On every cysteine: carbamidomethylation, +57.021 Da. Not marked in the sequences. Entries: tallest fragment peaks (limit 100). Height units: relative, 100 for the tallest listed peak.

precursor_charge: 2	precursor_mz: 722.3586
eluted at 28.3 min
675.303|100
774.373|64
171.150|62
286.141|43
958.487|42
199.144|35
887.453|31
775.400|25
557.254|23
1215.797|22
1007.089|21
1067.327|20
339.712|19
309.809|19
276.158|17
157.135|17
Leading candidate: GDIAEALVGNNNEK
ID confidence: 90%
Alternatives: none close
PTMs: none | Formula: C59H98N18O24 | Calculated mass: 1442.7001 Da | Backbone bonds with an ion: 6 of 13 | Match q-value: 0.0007 | Measured neutral mass: 1442.703 Da | Order not shown by the fragments: G1-I3, A4-E5, G9-N12, E13-K14
Identified fragments: {"276.158": "y2", "675.303": "y6", "774.373": "y7", "887.453": "y8", "958.487": "y9", "286.141": "b3", "557.254": "b6"}

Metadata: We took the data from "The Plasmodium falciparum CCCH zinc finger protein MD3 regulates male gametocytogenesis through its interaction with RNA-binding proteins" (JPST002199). The study asks how the CCCH zinc finger protein MD3 controls male gametocyte development in Plasmodium falciparum. Proximity labelling (BioID) of MD3 in gametocytes, followed by mass spectrometry of the biotinylated proteins, was used to map its interaction network. Experimental condition: organism: Plasmodium falciparum. Digestion enzyme: trypsin. The fragmentation method was HCD.